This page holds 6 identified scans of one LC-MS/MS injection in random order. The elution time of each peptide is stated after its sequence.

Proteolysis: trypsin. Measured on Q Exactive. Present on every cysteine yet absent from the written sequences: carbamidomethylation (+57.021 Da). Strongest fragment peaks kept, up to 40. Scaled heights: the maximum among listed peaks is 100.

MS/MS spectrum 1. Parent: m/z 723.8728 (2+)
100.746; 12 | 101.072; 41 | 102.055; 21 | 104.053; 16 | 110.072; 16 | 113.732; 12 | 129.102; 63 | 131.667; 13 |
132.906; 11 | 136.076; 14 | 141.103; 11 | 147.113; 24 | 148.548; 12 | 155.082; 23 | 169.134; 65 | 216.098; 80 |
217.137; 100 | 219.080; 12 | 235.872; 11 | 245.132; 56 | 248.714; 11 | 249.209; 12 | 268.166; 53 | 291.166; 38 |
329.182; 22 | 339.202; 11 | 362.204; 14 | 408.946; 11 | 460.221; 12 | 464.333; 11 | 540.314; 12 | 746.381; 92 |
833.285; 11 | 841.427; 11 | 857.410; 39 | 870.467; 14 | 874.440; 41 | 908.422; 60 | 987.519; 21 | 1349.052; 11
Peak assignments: {"101.072": "immonium Q", "104.053": "immonium M", "129.102": "y1-18", "147.113": "y1", "216.098": "int(SQ)", "217.137": "a2", "219.080": "int(MS)", "245.132": "b2", "291.166": "y3", "329.182": "int(SQL)", "362.204": "y4", "460.221": "b4", "746.381": "y8", "857.410": "y9-17", "874.440": "y9", "987.519": "y10"}
Likeliest peptide: LMSQLQGQAQAGSK (99%)
tR = 40.0 min

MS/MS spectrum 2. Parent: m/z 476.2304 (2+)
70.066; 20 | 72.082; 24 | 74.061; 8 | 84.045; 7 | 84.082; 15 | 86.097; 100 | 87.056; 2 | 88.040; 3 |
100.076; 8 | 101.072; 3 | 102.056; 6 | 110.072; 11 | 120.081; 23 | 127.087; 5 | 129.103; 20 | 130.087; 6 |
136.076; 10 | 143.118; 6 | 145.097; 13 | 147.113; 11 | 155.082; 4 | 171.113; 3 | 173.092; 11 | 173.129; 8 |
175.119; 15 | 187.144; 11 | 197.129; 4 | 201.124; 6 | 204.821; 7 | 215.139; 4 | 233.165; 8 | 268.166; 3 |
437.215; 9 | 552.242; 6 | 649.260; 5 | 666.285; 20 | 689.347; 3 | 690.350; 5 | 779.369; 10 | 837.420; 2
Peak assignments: {"74.061": "immonium T", "86.097": "immonium L/I", "87.056": "immonium N", "88.040": "immonium D", "120.081": "immonium F", "145.097": "a2", "155.082": "b2-18", "173.092": "b2", "175.119": "y1", "187.144": "int(TL-28)", "197.129": "int(TL-18)", "215.139": "int(TL)", "268.166": "b3-18", "437.215": "y3", "552.242": "y4", "649.260": "y5-17", "666.285": "y5", "779.369": "y6"}
Likeliest peptide: ATLNDFDR (99%)
tR = 44.2 min

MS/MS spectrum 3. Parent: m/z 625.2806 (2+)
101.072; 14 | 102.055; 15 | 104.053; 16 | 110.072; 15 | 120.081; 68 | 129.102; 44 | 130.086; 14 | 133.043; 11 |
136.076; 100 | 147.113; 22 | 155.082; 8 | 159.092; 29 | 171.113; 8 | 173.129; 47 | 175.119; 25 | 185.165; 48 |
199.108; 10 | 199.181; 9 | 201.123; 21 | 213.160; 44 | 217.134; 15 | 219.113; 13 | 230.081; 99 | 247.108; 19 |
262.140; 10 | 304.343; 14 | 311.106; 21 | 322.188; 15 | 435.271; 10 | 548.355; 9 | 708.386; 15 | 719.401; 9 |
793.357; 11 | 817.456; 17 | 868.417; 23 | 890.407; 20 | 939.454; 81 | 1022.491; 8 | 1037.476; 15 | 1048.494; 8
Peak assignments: {"104.053": "immonium M", "120.081": "immonium F", "133.043": "immonium C(cam)", "136.076": "immonium Y", "175.119": "y1", "247.108": "b2-64", "311.106": "b2", "322.188": "y2", "435.271": "y3", "548.355": "y4", "708.386": "y5", "868.417": "y6", "939.454": "y7", "1022.491": "y8-64"}
Likeliest peptide: YM(ox)ACCLLFR (99%)
tR = 69.6 min

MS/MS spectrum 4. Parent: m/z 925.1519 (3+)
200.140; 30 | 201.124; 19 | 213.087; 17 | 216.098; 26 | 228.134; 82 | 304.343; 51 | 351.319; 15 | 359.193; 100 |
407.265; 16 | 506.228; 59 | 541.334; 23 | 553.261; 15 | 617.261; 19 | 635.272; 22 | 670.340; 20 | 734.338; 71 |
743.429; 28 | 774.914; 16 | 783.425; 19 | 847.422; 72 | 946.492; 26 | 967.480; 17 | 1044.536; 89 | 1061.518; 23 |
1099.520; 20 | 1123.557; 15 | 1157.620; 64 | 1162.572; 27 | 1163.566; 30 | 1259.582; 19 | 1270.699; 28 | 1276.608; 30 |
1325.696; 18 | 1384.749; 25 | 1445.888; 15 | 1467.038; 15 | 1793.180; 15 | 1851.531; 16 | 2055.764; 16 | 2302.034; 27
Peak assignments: {"200.140": "int(LN-28)", "213.087": "int(PD)", "216.098": "int(NT)", "228.134": "int(LN)", "359.193": "y3", "506.228": "y4", "541.334": "b5", "617.261": "y5-18", "635.272": "y5", "670.340": "y6-64", "734.338": "y6", "743.429": "b7", "783.425": "y7-64", "847.422": "y7", "946.492": "y8", "1044.536": "b9", "1061.518": "y9", "1157.620": "b10", "1162.572": "y10", "1163.566": "y10+i", "1259.582": "y11-17", "1270.699": "b11", "1276.608": "y11", "1325.696": "y12-64", "1384.749": "b12"}
Likeliest peptide: KLVEATTWDLLNLNTDVIVEM(ox)PDK (99%)
tR = 94.7 min

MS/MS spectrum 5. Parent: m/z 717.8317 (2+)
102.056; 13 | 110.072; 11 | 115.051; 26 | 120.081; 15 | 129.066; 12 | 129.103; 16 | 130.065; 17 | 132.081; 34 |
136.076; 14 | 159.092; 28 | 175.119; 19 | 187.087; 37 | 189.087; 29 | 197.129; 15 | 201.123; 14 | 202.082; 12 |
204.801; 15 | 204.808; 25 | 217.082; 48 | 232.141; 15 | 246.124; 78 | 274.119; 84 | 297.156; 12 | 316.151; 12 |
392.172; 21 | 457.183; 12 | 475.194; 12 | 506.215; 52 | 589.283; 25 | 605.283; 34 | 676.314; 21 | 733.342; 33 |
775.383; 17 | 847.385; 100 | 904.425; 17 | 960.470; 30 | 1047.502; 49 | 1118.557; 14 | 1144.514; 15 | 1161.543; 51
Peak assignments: {"159.092": "immonium W", "175.119": "y1", "201.123": "int(SL)", "202.082": "int(NS)", "232.141": "y2", "246.124": "a2", "274.119": "b2", "392.172": "y3", "457.183": "b4-18", "475.194": "b4", "506.215": "y4", "605.283": "y5", "733.342": "y6", "847.385": "y7", "960.470": "y8", "1047.502": "y9", "1144.514": "y10-17", "1161.543": "y10"}
Likeliest peptide: SWNSLNQVNCGR (99%)
tR = 50.2 min

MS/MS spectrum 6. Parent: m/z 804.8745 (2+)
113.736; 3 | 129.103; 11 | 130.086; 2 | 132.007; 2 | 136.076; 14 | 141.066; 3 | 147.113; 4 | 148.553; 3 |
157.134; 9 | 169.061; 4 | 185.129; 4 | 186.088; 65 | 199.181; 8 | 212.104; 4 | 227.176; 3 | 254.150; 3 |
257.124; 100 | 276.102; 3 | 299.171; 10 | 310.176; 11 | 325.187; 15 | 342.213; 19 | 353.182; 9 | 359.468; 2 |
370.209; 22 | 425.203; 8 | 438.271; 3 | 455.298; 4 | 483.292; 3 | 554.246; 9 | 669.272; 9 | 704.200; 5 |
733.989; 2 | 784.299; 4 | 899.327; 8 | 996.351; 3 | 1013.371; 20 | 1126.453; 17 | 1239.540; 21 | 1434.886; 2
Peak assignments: {"129.103": "y1-18", "130.086": "y1-17", "136.076": "immonium Y", "147.113": "y1", "157.134": "int(AI-28)", "169.061": "b2-17", "185.129": "int(AI)", "186.088": "b2", "199.181": "int(IL-28)", "227.176": "int(IL)", "257.124": "b3", "299.171": "int(NAI)", "310.176": "y2", "342.213": "a4", "353.182": "b4-17", "370.209": "b4", "425.203": "y3", "455.298": "a5", "483.292": "b5", "554.246": "y4", "669.272": "y5", "784.299": "y6", "899.327": "y7", "996.351": "y8-17", "1013.371": "y8", "1126.453": "y9", "1239.540": "y10"}
Likeliest peptide: ANAILINDDDEDYK (99%)
tR = 55.7 min